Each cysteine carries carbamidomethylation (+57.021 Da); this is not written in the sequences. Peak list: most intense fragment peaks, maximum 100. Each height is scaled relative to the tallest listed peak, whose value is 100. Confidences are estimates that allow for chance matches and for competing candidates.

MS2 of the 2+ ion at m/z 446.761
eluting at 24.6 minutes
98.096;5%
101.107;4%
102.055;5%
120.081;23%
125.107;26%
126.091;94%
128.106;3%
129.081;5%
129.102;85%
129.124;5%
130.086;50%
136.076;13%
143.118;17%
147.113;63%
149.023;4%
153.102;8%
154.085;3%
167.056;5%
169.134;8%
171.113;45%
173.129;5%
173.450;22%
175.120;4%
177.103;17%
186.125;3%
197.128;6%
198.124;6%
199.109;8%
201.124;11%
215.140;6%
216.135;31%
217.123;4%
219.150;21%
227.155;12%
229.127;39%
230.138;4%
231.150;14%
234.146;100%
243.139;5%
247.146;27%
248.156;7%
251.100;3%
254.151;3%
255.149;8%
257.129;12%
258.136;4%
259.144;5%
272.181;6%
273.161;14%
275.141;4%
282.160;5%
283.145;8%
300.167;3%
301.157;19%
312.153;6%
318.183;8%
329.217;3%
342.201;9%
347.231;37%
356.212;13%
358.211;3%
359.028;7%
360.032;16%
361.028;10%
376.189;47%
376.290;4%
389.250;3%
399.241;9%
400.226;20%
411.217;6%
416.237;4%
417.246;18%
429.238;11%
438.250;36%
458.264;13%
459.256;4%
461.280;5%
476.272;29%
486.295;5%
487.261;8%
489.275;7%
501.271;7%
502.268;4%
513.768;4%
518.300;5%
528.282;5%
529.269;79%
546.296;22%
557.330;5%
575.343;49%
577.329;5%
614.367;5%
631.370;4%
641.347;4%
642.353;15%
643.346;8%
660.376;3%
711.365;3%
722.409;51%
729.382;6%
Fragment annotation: 147.11 -> y1, 234.15 -> y2, 347.23 -> y3, 476.27 -> y4, 575.34 -> y5, 722.41 -> y6, 171.11 -> b1, 318.18 -> b2, 417.25 -> b3, 546.30 -> b4, 129.10 -> y1-18, 130.09 -> y1-17, 216.14 -> y2-18, 329.22 -> y3-18, 458.26 -> y4-18, 557.33 -> y5-18, 300.17 -> b2-18, 301.16 -> b2-17, 399.24 -> b3-18, 400.23 -> b3-17, 528.28 -> b4-18, 529.27 -> b4-17, 642.35 -> b5-17, 729.38 -> b6-17, 143.12 -> a1, 389.25 -> a3, 518.30 -> a4, 438.25 -> precursor-17^2, 173.13 -> int. IS-28, 201.12 -> int. IS, 219.15 -> int. FV-28, 247.15 -> int. FV, 342.20 -> int. VEI, 376.19 -> int. FVE, 429.24 -> int. VEIS, 489.28 -> int. FVEI, 101.11 -> immonium K, 102.06 -> immonium E, 120.08 -> immonium F
Possible peptides:
  [+42.0106]-KFVEISK (highly likely)
Modifications: acetylation on the N-terminus
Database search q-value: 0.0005
Source protein: Glyceraldehyde-3-phosphate dehydrogenase (gap, D5RAR0)

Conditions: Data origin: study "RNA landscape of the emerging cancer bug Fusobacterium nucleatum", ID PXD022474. The biological source of the sample is Fusobacterium nucleatum subsp. nucleatum ATCC 23726. Experimental condition: strain: ATCC 23726. Enzymatic digestion was performed using trypsin. The peptide ions were fragmented by HCD; the mass spectrometer was Orbitrap Fusion.